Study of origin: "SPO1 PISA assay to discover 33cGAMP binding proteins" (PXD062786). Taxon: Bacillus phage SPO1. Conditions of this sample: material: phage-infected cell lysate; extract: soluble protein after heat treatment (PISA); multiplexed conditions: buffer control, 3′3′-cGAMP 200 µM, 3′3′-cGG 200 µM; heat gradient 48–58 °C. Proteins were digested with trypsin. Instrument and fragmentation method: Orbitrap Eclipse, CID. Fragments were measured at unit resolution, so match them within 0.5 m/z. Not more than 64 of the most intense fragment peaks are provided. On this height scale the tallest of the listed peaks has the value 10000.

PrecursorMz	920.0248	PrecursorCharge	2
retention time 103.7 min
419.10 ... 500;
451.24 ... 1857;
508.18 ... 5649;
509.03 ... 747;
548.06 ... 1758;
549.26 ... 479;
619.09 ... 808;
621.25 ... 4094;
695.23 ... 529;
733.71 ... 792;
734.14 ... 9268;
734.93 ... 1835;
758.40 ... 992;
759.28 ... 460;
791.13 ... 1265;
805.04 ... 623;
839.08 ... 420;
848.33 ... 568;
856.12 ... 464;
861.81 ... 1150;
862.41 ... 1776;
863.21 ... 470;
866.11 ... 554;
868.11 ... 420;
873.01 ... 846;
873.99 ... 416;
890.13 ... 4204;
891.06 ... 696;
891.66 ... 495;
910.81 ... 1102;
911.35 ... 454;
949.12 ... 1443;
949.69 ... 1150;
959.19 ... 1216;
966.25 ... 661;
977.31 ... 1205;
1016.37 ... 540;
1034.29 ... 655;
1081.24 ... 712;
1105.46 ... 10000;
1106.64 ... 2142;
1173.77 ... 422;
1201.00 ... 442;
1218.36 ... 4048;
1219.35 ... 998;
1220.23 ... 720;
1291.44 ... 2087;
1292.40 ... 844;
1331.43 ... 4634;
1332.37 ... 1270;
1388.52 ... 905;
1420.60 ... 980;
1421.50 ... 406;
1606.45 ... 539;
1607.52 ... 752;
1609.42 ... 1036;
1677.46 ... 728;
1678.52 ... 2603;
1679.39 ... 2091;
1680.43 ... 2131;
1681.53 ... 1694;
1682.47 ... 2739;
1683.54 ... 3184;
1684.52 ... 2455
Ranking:
  (tmtpro)-NEADGVSGAIIGK(tmtpro) (prob. 99%)
Monoisotopic mass: 1838.0395 Da; Matched intensity: 64%; Backbone bonds with an ion: 11 of 12; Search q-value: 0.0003
Fragment matches: 1105.46 y9 | 734.14 b4 or y4 | 508.18 y2 | 1331.43 b11 | 890.13 b6 | 621.25 y3 | 1218.36 b10 | 1106.64 y9 isotope | 1291.44 y11 | 451.24 y1 | 862.41 y6 | 548.06 b2 | 1332.37 b11 isotope | 791.13 b5 | 959.19 b7-H2O | 977.31 b7 | 910.81 precursor-H2O++ | 1219.35 b10 isotope | 1420.60 y12 | 1388.52 b12 | 1292.40 y11 isotope | 619.09 b3 | 509.03 y2 isotope | 891.06 b6 isotope | 1034.29 b8 | 1016.37 b8-H2O | 419.10 b1 | 863.21 y6 isotope | 1421.50 y12 isotope